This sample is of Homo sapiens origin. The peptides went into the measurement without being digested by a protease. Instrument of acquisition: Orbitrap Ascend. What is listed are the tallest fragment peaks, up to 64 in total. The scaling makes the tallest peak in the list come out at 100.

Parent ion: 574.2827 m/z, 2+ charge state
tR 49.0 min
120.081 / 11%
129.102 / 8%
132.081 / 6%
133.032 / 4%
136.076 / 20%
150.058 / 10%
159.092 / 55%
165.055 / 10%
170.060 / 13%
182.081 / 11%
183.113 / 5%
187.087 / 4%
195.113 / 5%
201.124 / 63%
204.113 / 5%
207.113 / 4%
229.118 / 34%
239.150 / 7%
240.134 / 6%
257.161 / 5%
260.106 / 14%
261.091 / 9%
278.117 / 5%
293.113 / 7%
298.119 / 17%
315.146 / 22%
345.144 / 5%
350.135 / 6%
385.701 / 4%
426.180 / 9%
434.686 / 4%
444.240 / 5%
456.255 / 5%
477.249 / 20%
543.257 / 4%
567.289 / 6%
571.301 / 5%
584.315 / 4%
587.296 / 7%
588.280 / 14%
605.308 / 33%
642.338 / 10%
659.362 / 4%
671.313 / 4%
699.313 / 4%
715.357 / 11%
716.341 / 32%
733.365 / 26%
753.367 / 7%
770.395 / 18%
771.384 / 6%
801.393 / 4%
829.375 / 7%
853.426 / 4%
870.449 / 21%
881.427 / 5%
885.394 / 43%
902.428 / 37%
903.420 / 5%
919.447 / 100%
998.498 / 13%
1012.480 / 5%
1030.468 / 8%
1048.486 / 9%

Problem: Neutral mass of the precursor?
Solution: Computed: 1146.551 Da. Method: (m/z − 1.00728) × 2.

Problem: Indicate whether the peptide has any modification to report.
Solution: No, none to report.

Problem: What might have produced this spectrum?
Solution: VEWQQKAQM (99%)

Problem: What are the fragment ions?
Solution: y7 at 919.447 | a2 at 201.124 | Imm-W at 159.092 | b2 at 229.118 | y5 at 605.308 | y6-NH3 at 716.341 | y6 at 733.365 | internal-WQ at 315.146 | b7 at 870.449 | y4 at 477.249 | y2-H2O at 260.106 | y5-NH3 at 588.280 | b8 at 998.498 | y1 at 150.058 | y2-NH3 at 261.091 | y8 at 1048.486 | y8-H2O at 1030.468 | internal-QK at 257.161 | y2 at 278.117 | internal-QQKA at 456.255 | internal-WQQK at 571.301 | b5 at 671.313 | b7-NH3 at 853.426 | b4 at 543.257

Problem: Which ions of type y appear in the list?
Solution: y1, y2, y4, y5, y6, y7 and y8.

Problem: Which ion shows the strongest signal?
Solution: The peak at m/z 919.447 belongs to y7, i.e. the last 7 residues (WQQKAQM), charge 1+.

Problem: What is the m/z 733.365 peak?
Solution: That peak, m/z 733.365, is y6: the last 6 residues (QQKAQM), charge 1+.

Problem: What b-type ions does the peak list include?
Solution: b2, b4, b5, b7 and b8.